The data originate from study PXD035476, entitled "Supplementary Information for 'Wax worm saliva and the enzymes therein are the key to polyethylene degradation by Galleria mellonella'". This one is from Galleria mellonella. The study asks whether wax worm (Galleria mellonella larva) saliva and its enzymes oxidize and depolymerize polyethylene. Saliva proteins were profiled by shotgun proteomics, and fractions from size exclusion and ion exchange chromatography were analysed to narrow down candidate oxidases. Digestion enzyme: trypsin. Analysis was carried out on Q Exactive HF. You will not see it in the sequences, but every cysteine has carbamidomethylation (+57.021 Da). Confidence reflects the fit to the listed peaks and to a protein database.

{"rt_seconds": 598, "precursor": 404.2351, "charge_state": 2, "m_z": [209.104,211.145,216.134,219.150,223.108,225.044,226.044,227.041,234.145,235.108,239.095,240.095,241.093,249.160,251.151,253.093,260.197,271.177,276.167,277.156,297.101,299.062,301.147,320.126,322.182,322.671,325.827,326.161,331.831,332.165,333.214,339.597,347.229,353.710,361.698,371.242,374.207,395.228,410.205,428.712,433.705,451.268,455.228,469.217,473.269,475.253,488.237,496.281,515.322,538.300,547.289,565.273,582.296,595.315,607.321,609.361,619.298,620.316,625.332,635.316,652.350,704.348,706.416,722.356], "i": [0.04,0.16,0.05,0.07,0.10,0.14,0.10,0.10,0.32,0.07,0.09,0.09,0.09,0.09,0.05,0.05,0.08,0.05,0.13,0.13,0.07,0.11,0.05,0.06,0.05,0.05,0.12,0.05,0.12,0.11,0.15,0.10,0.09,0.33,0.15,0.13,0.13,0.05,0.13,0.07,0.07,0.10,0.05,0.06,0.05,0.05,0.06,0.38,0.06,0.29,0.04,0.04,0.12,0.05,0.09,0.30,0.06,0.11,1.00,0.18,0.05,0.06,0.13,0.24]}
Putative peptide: TPLYVSK
Probability correct: 98%
Mods: none | Calculated monoisotopic mass: 806.4538 Da | Precursor error: +2.3 ppm | Matched intensity: 24% | Bonds covered: 5 of 6 | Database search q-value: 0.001 | Source protein: Serine protease inhibitor 77Ba-like (LOC113509434, A0A6J1W790) | Protein positions: 352-358 | Species: Galleria mellonella | Neutral mass: 806.456 Da | Residues the ladder does not order: S6-K7
Labelled peaks:
m/z 496.281: y4
m/z 353.710: y6^2
m/z 234.145: y2
m/z 609.361: y5
m/z 333.214: y3
m/z 706.416: y6
m/z 374.207: int(PLY)
m/z 475.253: b4
m/z 216.134: y2-H2O
m/z 395.228: prec-H2O^2